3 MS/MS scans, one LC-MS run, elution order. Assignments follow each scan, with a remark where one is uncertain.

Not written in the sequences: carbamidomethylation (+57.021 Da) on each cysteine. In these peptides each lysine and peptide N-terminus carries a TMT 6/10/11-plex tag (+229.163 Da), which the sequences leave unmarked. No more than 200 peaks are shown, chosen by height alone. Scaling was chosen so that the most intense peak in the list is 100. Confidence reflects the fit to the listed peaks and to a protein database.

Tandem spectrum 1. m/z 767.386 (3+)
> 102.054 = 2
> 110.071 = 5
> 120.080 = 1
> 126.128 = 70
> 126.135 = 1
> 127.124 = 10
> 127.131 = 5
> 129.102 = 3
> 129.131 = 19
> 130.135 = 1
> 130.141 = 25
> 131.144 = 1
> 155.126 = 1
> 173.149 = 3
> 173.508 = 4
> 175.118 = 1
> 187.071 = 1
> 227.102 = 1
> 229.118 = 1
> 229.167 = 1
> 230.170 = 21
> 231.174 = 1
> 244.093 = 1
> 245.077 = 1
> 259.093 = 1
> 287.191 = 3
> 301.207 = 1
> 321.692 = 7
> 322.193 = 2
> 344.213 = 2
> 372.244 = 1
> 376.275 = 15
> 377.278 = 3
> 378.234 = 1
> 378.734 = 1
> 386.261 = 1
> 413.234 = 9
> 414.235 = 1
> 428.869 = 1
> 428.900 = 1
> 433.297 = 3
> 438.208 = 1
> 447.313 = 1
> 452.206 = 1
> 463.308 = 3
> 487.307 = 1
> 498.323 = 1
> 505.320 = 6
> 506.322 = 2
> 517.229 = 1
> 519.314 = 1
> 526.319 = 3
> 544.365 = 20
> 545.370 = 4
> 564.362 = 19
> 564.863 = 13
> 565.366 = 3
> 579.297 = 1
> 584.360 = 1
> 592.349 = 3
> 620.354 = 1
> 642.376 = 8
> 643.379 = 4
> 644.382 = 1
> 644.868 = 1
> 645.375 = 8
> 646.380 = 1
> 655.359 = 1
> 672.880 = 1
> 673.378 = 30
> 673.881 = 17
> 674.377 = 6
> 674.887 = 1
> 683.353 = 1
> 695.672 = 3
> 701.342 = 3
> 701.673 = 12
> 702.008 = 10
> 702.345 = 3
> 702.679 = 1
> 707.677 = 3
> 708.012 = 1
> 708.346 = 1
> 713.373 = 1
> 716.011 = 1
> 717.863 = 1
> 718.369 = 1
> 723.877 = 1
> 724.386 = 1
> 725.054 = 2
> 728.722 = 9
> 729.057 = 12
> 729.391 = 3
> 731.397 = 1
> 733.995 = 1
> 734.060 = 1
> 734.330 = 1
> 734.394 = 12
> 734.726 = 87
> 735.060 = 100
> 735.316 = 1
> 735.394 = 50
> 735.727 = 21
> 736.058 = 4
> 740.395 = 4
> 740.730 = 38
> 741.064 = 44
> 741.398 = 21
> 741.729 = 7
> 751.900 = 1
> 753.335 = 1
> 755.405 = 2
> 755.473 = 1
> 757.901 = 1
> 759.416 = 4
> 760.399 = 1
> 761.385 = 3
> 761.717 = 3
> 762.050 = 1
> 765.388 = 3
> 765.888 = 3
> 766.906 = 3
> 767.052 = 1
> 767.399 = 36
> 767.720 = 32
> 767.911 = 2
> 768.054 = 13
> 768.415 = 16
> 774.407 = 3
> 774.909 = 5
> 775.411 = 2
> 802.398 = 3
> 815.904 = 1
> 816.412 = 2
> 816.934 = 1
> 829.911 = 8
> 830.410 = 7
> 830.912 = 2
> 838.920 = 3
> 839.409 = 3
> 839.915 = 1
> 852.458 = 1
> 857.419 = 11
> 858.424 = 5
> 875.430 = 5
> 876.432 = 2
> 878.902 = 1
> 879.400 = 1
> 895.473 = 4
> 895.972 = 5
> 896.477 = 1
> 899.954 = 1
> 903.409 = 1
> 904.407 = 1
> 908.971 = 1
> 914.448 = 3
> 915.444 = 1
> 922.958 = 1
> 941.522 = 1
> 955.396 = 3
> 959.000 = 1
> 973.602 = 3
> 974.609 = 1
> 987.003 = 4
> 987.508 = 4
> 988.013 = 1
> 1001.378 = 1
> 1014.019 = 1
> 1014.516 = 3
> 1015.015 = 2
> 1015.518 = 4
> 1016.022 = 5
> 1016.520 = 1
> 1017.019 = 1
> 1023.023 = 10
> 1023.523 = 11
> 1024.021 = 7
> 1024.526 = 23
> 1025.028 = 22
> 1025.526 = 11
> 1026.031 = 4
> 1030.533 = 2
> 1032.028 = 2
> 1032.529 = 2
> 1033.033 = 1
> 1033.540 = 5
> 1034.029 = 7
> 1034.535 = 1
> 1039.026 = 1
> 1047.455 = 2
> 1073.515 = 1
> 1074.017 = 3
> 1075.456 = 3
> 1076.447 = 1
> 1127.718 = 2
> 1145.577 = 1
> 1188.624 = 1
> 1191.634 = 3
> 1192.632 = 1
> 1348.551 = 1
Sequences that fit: {"GGS[Phospho]LESDGCPKEPAK selected as M+1": 0.85, "none of these": 0.15}
Modified residues: phosphorylation on S3; Matched intensity: 43%; Precursor neutral mass: 2299.136 Da (M+1 peak)
Assignments:
  102.054 immonium E
  126.128 reporter
  126.135 reporter
  127.124 reporter
  127.131 reporter
  129.131 reporter
  130.135 reporter
  130.141 reporter
  131.144 reporter
  230.170 whole tag
  231.174 whole tag M+1
  287.191 b1
  344.213 b2
  376.275 y1
  377.278 y1 M+1
  413.234 b3-98
  414.235 b3-98 M+1
  447.313 y2
  526.319 b4-98
  544.365 y3
  545.370 y3 M+1
  564.362 y6^2
  564.863 y6^2 M+1
  565.366 y6^2 M+2
  584.360 internal PKE
  655.359 b5-98
  734.394 parent-98^3
  734.726 parent-98^3 M+1
  735.060 parent-98^3 M+2
  735.394 parent-98^3 M+3
  753.335 b5
  761.385 parent-17^3
  761.717 parent-17^3 M+1
  762.050 parent-17^3 M+2
  857.419 b7-98
  858.424 b7-98 M+1
  914.448 b8-98
  915.444 b8-98 M+1
  955.396 b7
  1127.718 y6

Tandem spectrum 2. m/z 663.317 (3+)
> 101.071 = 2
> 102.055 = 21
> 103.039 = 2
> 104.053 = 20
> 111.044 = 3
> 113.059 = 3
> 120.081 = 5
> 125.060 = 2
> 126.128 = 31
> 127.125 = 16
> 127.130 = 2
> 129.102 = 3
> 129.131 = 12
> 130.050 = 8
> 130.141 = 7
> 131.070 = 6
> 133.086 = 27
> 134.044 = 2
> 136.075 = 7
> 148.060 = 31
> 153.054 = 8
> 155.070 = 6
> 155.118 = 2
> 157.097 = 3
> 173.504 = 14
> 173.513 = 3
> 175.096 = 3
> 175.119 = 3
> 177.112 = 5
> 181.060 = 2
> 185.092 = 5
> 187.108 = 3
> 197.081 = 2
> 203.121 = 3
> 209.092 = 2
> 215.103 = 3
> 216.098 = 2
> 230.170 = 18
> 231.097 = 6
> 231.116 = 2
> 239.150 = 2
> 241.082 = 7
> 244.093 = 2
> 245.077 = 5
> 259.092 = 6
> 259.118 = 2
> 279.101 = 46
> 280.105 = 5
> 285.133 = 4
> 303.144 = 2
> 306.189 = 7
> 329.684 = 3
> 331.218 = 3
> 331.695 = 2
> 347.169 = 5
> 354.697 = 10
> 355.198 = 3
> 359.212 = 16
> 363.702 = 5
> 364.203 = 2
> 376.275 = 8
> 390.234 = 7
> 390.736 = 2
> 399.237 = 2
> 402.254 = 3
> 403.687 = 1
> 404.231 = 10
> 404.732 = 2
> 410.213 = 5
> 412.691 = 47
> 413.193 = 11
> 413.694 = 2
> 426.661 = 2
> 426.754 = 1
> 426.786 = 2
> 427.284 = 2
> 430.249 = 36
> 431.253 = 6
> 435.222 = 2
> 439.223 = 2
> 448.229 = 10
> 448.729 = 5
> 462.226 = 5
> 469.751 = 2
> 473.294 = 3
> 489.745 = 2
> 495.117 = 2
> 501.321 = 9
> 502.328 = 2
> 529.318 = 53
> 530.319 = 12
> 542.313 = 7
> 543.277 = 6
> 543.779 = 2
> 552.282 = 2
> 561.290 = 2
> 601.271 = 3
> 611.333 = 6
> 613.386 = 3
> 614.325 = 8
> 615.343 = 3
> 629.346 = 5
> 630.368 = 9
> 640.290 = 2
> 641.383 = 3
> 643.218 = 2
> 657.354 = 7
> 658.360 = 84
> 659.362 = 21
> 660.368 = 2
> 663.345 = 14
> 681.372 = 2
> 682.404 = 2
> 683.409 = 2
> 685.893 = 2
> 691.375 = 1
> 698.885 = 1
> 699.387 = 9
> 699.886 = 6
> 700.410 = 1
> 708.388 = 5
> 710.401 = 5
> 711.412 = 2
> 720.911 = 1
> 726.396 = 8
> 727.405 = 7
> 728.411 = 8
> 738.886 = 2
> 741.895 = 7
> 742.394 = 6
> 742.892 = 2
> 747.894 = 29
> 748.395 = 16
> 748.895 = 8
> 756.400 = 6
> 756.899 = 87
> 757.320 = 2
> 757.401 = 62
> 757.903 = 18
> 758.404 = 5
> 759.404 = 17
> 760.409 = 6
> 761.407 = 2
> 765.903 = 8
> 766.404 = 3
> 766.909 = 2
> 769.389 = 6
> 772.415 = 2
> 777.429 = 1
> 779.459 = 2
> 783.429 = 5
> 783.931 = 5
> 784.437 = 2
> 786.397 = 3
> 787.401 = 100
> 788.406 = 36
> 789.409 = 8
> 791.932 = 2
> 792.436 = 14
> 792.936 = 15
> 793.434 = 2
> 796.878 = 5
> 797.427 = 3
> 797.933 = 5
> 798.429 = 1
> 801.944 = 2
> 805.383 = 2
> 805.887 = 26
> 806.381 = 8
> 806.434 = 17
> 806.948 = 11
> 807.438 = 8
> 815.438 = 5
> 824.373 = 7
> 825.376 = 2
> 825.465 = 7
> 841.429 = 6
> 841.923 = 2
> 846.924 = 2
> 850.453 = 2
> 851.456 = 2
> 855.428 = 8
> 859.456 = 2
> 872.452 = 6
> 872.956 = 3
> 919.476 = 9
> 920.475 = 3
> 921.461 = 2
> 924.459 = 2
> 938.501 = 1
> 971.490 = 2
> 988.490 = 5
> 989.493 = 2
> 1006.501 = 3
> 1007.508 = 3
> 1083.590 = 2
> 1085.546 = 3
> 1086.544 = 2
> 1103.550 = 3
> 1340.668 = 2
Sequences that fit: {"EAVEEPSS[Phospho]KDVME": 0.90, "EAVEEPS[Phospho]SKDVME": 0.10}
Same sequence; the site is what is uncertain.
Modified residues: phosphorylation on S8; Matched intensity: 60%; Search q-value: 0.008; Precursor neutral mass: 1986.929 Da
Assignments for the first candidate:
  102.055 immonium E
  104.053 immonium M
  126.128 reporter
  127.125 reporter
  127.130 reporter
  129.131 reporter
  130.050 y1-18
  130.141 reporter
  148.060 y1
  157.097 internal PS-28
  185.092 internal PS
  187.108 internal DV-28
  203.121 internal VM-28
  215.103 internal DV
  230.170 whole tag
  231.097 internal EE-28
  231.116 internal VM
  241.082 internal EE-18
  259.092 internal EE
  279.101 y2
  280.105 y2 M+1
  331.218 a1
  359.212 b1
  402.254 a2
  430.249 b2
  431.253 b2 M+1
  473.294 internal KD
  501.321 a3
  502.328 a3 M+1
  529.318 b3
  530.319 b3 M+1
  552.282 y8-98^2
  601.271 y8^2
  630.368 a4
  640.290 internal S[Phospho]KD
  658.360 b4
  659.362 b4 M+1
  660.368 b4 M+2
  699.387 b9-98^2
  699.886 b9-98^2 M+1
  756.899 b10-98^2
  757.401 b10-98^2 M+1
  757.903 b10-98^2 M+2
  758.404 b10-98^2 M+3
  759.404 a5
  760.409 a5 M+1
  761.407 a5 M+2
  769.389 b5-18
  787.401 b5
  788.406 b5 M+1
  789.409 b5 M+2
  796.878 b10-18^2
  805.887 b10^2
  806.381 b10^2 M+1
  806.434 b11-98^2
  824.373 internal PSS[Phospho]KD
  825.376 internal PSS[Phospho]KD M+1
  850.453 y5
  851.456 y5 M+1
  855.428 b11^2
  919.476 y6-98
  920.475 y6-98 M+1
  971.490 b7
  1006.501 y7-98
  1007.508 y7-98 M+1
  1103.550 y8-98

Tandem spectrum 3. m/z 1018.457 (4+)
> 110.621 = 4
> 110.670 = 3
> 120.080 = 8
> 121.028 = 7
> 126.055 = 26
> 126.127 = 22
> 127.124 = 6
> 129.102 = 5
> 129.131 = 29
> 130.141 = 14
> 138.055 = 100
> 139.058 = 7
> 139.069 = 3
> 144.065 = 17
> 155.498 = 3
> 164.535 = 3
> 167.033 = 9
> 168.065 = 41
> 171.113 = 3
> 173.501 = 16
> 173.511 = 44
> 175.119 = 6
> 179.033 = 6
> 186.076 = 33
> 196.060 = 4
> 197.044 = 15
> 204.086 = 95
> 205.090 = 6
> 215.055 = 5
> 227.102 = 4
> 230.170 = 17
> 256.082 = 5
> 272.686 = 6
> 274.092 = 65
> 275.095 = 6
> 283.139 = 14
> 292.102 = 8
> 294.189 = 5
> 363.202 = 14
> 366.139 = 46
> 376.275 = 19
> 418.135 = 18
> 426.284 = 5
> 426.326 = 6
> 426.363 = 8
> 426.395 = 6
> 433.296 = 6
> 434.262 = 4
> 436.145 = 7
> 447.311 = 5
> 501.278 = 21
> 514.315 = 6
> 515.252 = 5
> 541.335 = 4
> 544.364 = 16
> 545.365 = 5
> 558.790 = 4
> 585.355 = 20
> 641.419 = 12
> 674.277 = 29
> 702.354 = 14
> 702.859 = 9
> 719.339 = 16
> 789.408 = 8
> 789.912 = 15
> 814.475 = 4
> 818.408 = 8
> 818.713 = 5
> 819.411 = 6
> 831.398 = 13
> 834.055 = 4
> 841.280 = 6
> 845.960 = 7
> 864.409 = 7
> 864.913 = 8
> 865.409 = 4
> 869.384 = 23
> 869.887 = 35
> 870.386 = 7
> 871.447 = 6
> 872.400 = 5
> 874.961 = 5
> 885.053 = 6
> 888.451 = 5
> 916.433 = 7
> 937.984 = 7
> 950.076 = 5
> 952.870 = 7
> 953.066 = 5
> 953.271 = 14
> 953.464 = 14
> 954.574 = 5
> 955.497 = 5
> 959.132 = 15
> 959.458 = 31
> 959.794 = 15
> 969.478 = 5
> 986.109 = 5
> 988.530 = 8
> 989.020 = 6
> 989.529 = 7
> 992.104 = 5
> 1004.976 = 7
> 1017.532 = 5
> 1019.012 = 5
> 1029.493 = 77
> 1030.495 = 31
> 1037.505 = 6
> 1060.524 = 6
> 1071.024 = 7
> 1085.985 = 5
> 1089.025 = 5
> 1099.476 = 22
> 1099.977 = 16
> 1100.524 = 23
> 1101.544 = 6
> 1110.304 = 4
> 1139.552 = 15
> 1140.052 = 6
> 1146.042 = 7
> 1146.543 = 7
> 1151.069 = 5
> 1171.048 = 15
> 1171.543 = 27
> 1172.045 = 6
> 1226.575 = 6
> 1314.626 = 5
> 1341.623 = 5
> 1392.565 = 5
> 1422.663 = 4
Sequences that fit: {"DTGSEVPS[Phospho]GSGHGPCTPPPAPANFEDVAPTGSGEPGATR selected as M+1": 0.40, "DTGSEVPSGS[Phospho]GHGPCTPPPAPANFEDVAPTGSGEPGATR selected as M+1": 0.25, "DTGSEVPSGSGHGPCT[Phospho]PPPAPANFEDVAPTGSGEPGATR selected as M+1": 0.20}
Same sequence; the site is what is uncertain.
Precursor neutral mass: 4069.799 Da (M+1 peak)
Assignments for the first candidate:
  120.080 immonium F
  126.127 reporter
  127.124 reporter
  129.131 reporter
  130.141 reporter
  175.119 y1
  230.170 whole tag
  501.278 y5
  515.252 y11^2
  719.339 b5
  818.408 b6
  819.411 b6 M+1
  831.398 y9
  869.384 b16-98^2
  869.887 b16-98^2 M+1
  870.386 b16-98^2 M+2
  1029.493 y11
  1030.495 y11 M+1
  1099.476 b20^2
  1099.977 b20^2 M+1
  1100.524 y12
  1314.626 y14
  1422.663 y29^2

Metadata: The sample material stems from Homo sapiens. Phosphoproteomic comparison of non-functioning pituitary neuroendocrine tumours grouped as non-invasive/non-recurrent, invasive and recurrent, aiming to find phosphorylation markers of recurrence after surgery. Tumour lysates were pooled per subgroup, TMT 4-plex labelled, combined, fractionated into 12 fractions and each fraction run in duplicate. Conditions of this sample: material: pituitary tumour tissue; clinical group: non-functioning pituitary tumour; extract: TiO2 phosphopeptide enrichment; tmt channels: non-invasive/non-recurrent (126), invasive (127, 129), recurrent (130); fraction: bRPLC fraction 11. Proteins were proteolysed with trypsin. The measurements used LTQ Orbitrap as the mass spectrometer and HCD for fragmentation.